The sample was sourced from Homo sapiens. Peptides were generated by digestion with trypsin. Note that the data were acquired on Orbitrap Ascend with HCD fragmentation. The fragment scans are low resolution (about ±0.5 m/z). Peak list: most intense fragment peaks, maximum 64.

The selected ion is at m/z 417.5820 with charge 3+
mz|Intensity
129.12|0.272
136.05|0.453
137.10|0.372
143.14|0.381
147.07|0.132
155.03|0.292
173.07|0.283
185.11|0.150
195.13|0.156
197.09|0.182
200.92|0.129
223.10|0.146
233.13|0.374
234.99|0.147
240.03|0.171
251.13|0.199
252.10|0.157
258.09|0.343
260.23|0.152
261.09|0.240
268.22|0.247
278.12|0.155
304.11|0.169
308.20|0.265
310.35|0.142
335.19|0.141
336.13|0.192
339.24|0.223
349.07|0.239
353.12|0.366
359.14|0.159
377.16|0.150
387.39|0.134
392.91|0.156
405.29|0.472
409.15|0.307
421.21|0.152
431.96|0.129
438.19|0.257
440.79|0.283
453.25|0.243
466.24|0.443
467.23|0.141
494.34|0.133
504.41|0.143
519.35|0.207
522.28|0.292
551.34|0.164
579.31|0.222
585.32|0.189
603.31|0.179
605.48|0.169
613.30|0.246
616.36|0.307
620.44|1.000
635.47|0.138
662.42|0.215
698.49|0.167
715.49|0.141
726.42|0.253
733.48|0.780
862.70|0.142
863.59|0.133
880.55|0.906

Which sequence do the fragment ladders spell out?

With m/z 417.5820 and charge 3+, the precursor has a neutral mass of 1249.724 Da.

Stepping through the y ions from the C-terminus, beginning from water plus a proton (19.018):
y(n) 155.03: +136.01 = a gap that this step does not resolve
y(n) 268.22: +113.19 = L/I
y(n) 405.29: +137.07 = H
y(n) 519.35: +114.06 = N
y(n) 620.44: +101.09 = T
y(n) 733.48: +113.04 = L/I
y(n) 880.55: +147.07 = F
From the last y ion up to MH+: 370.18 = a gap that this step does not resolve

These singly charged ions give only part of the sequence: [370.18 Da]FLTNHL[136.01 Da]. Mass does not tell L from I, so L stands for either.

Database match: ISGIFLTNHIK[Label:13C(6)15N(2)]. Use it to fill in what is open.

Gap 370.18 -> ISGI (370.222)
Gap 136.01 -> K[Label:13C(6)15N(2)] (136.109)
Peptide mass: 1249.727 Da (calculated).

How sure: 99%
Peak identities:
- y1, 155.03
- b3, 258.09
- y2, 268.22
- y3, 405.29
- y7++, 440.79
- y4, 519.35
- y5, 620.44
- y6, 733.48
- y7, 880.55